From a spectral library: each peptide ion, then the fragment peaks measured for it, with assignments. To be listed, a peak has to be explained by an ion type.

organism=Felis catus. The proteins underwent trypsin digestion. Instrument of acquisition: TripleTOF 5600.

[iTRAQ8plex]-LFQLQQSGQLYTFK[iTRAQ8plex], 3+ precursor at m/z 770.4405
{136.075, 30} <imm(Y)>
{186.087, 15} <int. GQ>
{273.116, 11} <int. QSG>
{305.210, 29} <tag ion>
{390.302, 16} <a(1)>
{418.302, 78} <b(1)>
{451.320, 74} <y(1)>
{537.370, 17} <a(2)>
{565.361, 63} <b(2)>
{598.385, 39} <y(2)>
{665.436, 12} <a(3)>
{693.433, 100} <b(3)>
{699.433, 47} <y(3)>
{806.502, 66} <b(4)>
{862.496, 60} <y(4)>
{934.572, 28} <b(5)>
{975.563, 26} <y(5)>
{1062.620, 14} <b(6)>
{1206.667, 16} <b(8)>
Est. probability: 0.99

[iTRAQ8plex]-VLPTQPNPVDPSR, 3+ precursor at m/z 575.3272
{158.093, 8} <y(1)-NH3>
{175.118, 39} <y(1)>
{327.166, 7} <y(6)-NH3++>
{341.189, 6} <y(3)-H2O>
{342.179, 15} <y(3)-NH3>
{359.203, 100} <y(3)>
{376.283, 12} <a(1)>
{474.230, 9} <y(4)>
{489.362, 9} <a(2)>
{517.366, 57} <b(2)>
{653.328, 10} <y(6)-NH3>
{670.345, 35} <y(6)>
{697.455, 6} <b(4)-H2O>
{784.406, 8} <y(7)>
{843.519, 7} <b(5)>
{881.455, 9} <y(8)>
Est. probability: 0.99

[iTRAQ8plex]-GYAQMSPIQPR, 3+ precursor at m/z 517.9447
{104.052, 5} <imm(M)>
{112.087, 5} <imm(R-NH3)>
{136.076, 25} <imm(Y)>
{157.095, 7} <int. SP-CO>
{167.081, 6} <int. SP-H2O>
{175.119, 22} <y(1)>
{183.148, 21} <int. PI-CO>
{185.090, 8} <int. SP>
{211.144, 8} <int. PI>
{242.151, 5} <int. IQ>
{255.145, 26} <y(2)-NH3>
{272.172, 24} <y(2)>
{305.211, 6} <tag ion>
{362.232, 77} <b(1)>
{383.206, 6} <y(3)-NH3>
{400.237, 14} <y(3)>
{497.300, 54} <a(2)>
{513.321, 16} <y(4)>
{525.297, 100} <b(2)>
{596.334, 41} <b(3)>
{610.367, 78} <y(5)>
{679.388, 6} <y(6)-H2O>
{697.396, 42} <y(6)>
{724.383, 28} <b(4)>
{828.456, 21} <y(7)>
{939.477, 6} <y(8)-NH3>
Est. probability: 0.99

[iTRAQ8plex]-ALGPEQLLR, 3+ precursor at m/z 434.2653
{175.119, 28} <y(1)>
{271.176, 9} <y(2)-NH3>
{288.208, 12} <y(2)>
{348.258, 12} <a(1)>
{355.164, 8} <int. PEQ>
{376.248, 100} <b(1)>
{401.289, 14} <y(3)>
{461.336, 7} <a(2)>
{463.285, 6} <y(8)++>
{489.326, 10} <b(2)>
{512.321, 8} <y(4)-NH3>
{529.342, 25} <y(4)>
{546.345, 15} <b(3)>
{640.378, 9} <y(5)-H2O>
{658.387, 13} <y(5)>
{755.451, 8} <y(6)>
{812.464, 15} <y(7)>
Est. probability: 0.99